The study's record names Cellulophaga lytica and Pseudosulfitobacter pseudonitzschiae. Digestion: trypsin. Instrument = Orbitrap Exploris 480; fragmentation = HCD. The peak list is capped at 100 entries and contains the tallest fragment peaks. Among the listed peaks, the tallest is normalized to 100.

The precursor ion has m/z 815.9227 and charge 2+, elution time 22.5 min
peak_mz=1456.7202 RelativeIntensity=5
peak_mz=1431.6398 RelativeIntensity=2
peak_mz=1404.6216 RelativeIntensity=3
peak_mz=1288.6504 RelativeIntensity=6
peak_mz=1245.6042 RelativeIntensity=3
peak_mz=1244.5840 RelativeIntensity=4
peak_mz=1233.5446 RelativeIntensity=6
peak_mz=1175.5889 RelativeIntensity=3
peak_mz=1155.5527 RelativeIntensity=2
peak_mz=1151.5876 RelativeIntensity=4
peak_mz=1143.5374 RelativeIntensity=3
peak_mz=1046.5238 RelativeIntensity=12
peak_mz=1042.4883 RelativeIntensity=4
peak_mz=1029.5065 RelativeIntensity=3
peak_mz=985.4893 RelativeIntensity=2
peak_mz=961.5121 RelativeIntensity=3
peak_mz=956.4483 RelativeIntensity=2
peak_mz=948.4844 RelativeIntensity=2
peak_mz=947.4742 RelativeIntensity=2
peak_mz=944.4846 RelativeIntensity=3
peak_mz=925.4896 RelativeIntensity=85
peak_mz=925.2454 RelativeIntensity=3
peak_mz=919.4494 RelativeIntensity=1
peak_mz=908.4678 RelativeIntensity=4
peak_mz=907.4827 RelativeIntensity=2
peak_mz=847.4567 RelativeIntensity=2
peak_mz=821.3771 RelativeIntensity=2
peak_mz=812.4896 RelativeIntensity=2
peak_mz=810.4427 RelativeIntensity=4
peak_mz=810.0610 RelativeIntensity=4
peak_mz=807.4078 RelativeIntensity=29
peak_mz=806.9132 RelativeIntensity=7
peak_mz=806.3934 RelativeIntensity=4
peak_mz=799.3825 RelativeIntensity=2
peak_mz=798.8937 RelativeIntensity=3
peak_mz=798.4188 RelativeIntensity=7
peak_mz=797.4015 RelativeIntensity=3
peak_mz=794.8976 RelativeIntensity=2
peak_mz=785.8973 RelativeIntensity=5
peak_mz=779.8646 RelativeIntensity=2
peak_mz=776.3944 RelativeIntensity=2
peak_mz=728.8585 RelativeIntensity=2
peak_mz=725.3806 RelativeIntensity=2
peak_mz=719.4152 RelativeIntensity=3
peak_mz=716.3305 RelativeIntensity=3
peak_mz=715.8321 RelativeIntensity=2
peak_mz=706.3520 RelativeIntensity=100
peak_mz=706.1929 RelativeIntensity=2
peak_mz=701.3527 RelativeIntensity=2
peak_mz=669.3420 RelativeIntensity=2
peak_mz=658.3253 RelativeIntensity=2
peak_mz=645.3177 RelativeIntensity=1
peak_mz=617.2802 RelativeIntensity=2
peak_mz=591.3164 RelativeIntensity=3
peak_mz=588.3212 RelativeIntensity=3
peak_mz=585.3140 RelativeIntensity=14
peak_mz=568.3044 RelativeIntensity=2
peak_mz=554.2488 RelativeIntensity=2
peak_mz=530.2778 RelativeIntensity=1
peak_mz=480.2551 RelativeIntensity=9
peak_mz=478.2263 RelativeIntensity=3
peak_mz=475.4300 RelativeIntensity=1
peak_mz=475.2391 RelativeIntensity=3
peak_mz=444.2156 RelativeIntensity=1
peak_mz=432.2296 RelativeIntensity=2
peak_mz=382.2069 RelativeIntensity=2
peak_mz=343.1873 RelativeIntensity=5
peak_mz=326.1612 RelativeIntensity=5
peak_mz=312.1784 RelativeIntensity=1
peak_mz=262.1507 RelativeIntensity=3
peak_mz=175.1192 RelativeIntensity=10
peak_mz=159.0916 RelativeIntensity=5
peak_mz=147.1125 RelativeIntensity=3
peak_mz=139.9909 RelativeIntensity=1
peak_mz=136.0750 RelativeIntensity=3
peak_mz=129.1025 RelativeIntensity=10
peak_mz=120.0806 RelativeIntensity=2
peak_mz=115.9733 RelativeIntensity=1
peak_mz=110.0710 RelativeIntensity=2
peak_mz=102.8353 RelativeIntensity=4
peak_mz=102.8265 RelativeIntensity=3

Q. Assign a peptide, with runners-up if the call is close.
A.
* WRLEPKDPEAYAR | 99%

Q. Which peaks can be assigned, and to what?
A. 175.12: y(1); 480.26: y(4); 706.35: y(6); 821.38: y(7); 475.24: y(8)++; 1046.52: y(9); 1288.65: y(11); 343.19: b(2); 585.31: b(4); 925.49: b(7); 1151.59: b(9); 1456.72: b(12); 728.86: b(12)++; 1029.51: y(9)-NH3; 326.16: b(2)-NH3; 907.48: b(7)-H2O; 908.47: b(7)-NH3; 806.91: precursor-H2O++; 807.41: precursor-NH3++; 136.08: Y immonium; 159.09: W immonium